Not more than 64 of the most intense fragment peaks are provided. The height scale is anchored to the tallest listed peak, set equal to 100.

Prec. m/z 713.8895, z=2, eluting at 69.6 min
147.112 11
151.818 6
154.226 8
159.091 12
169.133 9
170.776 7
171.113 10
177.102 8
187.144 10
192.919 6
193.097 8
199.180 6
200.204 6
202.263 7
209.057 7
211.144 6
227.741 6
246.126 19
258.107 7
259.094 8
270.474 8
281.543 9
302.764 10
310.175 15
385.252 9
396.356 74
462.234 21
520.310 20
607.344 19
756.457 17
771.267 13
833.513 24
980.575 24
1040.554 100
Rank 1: GFNQFILSPIYK, confident
PTMs: none
Molecular formula: C70H103N15O17
Precursor error: -0.8 ppm
Intensity explained: 23%
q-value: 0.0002
Protein: Tr-type G domain-containing protein (A0A5K4F8X9)
Location: 280-291
Neutral mass: 1425.764 Da
Residues whose order the peaks leave open: G1-Q4, P9-I10
Fragment annotation: 833.51 = y7+ | 980.58 = y8+ | 520.31 = y4+ | 607.34 = y5+ | 310.18 = y2+ | 147.11 = y1+ | 177.10 = a2+

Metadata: The analysed material came from Schistosoma mansoni. Recorded for this sample: material: esophageal fragment of adult worm; time: adult, 45 days after mouse infection. The enzyme used for digestion was trypsin. MS used: Q Exactive HF.